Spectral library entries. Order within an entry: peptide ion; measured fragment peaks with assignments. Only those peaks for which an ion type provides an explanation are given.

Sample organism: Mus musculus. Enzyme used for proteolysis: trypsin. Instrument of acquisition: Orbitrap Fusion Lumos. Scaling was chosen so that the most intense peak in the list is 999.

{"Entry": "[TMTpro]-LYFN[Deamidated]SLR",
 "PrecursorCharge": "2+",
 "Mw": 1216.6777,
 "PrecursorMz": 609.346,
 "mz": [112.087, 120.080, 136.075, 158.092, 173.128, 175.118, 201.123, 271.176, 288.202, 305.214, 357.225, 358.207, 375.234, 390.304, 418.298, 472.252, 473.235, 490.261, 581.360, 600.335, 620.302, 728.429, 783.365, 800.391, 843.455, 930.489],
 "intensity": [18, 82, 27, 34, 37, 326, 32, 34, 40, 113, 28, 33, 999, 63, 195, 40, 39, 133, 130, 28, 30, 76, 23, 48, 261, 86],
 "assignment": ["imm R-NH3", "imm F", "imm Y", "y1-NH3", "internal SL-CO", "y1", "internal SL", "y2-NH3", "y2", "whole tag", "y3-H2O", "y3-NH3", "y3", "a1", "b1", "y4-H2O", "y4-NH3", "y4", "b2", "precursor-H2O++", "y5-NH3", "b3", "y6-NH3", "y6", "b4", "b5"]}
Reliability: confident

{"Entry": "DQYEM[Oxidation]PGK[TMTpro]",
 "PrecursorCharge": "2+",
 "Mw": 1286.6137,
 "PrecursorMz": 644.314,
 "mz": [136.075, 216.097, 226.081, 244.092, 277.084, 293.112, 305.214, 344.718, 376.717, 407.155, 422.136, 440.147, 451.319, 508.341, 536.196, 605.392, 612.316, 688.428, 752.428, 817.473, 881.470],
 "intensity": [69, 24, 38, 418, 59, 93, 31, 39, 57, 124, 42, 68, 141, 135, 58, 999, 64, 81, 48, 49, 38],
 "assignment": ["imm Y", "a2", "b2-H2O", "b2", "internal EM[Oxidation]", "internal YE", "whole tag", "y4-CH4SO++", "y4++", "b3", "internal YEM[Oxidation]-H2O", "internal YEM[Oxidation]", "y1", "y2", "b4", "y3", "precursor-CH4SO++", "y4-CH4SO", "y4", "y5-CH4SO", "y5"]}
Reliability: confident

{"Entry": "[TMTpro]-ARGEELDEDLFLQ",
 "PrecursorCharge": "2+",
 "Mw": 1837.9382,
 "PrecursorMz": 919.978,
 "mz": [120.081, 147.076, 243.134, 245.077, 260.161, 305.215, 407.229, 529.279, 572.348, 651.321, 718.418, 830.435, 847.458, 943.515, 960.546, 1058.543, 1075.572, 1204.615, 1302.617, 1319.641, 1404.732, 1432.727, 1551.801, 1579.795],
 "intensity": [117, 165, 20, 13, 91, 33, 12, 12, 11, 19, 11, 20, 21, 16, 12, 18, 223, 45, 35, 999, 46, 250, 137, 124],
 "assignment": ["imm F", "y1", "y2-NH3", "internal DE", "y2", "whole tag", "y3", "b7-H2O++", "b3-NH3", "b9-H2O++", "b4", "b5-NH3", "b5", "b6-NH3", "b6", "b7-NH3", "b7", "b8", "b9-NH3", "b9", "a10", "b10", "a11", "b11"]}
Reliability: confident